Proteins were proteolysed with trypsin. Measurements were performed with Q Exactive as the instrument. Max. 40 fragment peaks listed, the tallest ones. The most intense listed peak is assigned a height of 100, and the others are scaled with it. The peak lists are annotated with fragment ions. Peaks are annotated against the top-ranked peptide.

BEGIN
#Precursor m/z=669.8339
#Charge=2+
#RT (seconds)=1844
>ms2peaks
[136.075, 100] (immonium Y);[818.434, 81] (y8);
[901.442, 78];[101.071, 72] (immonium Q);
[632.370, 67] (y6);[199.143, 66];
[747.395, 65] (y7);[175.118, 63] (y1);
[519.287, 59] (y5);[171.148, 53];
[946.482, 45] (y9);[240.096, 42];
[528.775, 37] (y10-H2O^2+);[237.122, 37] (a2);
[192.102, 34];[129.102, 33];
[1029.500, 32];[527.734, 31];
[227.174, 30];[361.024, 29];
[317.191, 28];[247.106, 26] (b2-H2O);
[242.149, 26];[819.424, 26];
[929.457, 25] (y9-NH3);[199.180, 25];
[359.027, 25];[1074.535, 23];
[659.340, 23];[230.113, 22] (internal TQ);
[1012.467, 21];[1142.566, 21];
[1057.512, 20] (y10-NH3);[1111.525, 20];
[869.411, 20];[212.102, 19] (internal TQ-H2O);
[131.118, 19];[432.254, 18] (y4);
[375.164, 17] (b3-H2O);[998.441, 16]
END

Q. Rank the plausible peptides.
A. YTQQADLSGTVR
Match confidence: high

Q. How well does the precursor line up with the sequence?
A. Referenced to the computed m/z of 669.8360, the error is -3.2 ppm.